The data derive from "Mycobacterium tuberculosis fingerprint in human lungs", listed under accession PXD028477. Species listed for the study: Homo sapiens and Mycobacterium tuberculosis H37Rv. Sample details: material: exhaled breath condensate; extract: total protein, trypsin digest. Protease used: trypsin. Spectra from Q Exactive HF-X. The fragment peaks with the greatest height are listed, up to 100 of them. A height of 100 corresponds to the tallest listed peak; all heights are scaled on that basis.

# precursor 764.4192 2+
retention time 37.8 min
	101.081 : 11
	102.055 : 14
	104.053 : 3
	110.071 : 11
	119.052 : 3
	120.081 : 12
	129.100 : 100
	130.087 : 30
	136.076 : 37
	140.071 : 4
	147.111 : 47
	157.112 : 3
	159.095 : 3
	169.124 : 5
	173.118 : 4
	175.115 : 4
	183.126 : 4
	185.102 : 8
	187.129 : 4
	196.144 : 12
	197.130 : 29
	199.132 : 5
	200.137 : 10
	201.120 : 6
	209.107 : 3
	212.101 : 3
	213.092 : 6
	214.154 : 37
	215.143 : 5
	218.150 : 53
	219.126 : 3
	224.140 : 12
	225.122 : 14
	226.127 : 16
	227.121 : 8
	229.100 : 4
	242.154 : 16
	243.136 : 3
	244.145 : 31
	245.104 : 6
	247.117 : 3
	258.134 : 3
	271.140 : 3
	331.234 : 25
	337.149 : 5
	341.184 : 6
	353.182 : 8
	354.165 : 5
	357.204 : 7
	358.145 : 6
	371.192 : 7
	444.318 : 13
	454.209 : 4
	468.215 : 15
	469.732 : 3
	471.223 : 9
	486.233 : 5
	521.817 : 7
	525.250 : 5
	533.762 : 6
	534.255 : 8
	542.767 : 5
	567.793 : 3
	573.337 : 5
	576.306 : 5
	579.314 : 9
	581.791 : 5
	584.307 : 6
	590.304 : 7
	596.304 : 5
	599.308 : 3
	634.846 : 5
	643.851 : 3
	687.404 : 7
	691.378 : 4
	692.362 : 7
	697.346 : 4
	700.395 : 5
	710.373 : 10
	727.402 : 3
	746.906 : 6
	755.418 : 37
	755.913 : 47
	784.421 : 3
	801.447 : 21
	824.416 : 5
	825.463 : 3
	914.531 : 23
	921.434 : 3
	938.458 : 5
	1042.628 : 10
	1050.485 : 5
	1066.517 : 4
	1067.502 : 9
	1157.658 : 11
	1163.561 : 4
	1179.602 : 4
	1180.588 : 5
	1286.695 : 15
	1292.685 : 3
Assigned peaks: 147.111 -> y1 +K, 218.150 -> y2 +A, 331.234 -> y3 +L, 444.318 -> y4 +L, 687.404 -> y6 +NE, 801.447 -> y7 +N, 914.531 -> y8 +L, 1042.628 -> y9 +K, 521.817 -> y9++, 1157.658 -> y10 +D, 1286.695 -> y11 +E, 643.851 -> y11++, 700.395 -> y12++ +L, 371.192 -> b3 +QLE, 727.402 -> b6 +DKL, 542.767 -> b9++ +NNE, 599.308 -> b10++ +L, 130.087 -> y1-NH3, 784.421 -> y7-NH3, 634.846 -> y11-H2O++, 224.140 -> b2-H2O, 225.122 -> b2-NH3, 353.182 -> b3-H2O, 354.165 -> b3-NH3, 596.304 -> b5-H2O, 710.373 -> b6-NH3, 824.416 -> b7-NH3, 938.458 -> b8-NH3, 469.732 -> b8-NH3++, 1066.517 -> b9-H2O, 1067.502 -> b9-NH3, 533.762 -> b9-H2O++, 534.255 -> b9-NH3++, 1179.602 -> b10-H2O, 1180.588 -> b10-NH3, 590.304 -> b10-H2O++, 1292.685 -> b11-H2O, 214.154 -> a2, 755.418 -> precursor-H2O++, 755.913 -> precursor-NH3++, 243.136 -> int LE, 471.223 -> int LNNE, 102.055 -> immonium E
Likeliest peptide: QLEDKLNNELLAK - 99%
PTMs: none
Monoisotopic mass: 1526.8304 Da
Share of listed intensity explained: 52%
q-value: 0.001
Protein match: Alpha-1-antiproteinase (SERPINA1, P34955)
Protein positions: 284-296
Neutral mass: 1526.824 Da
Specificity: one end was not made by the enzyme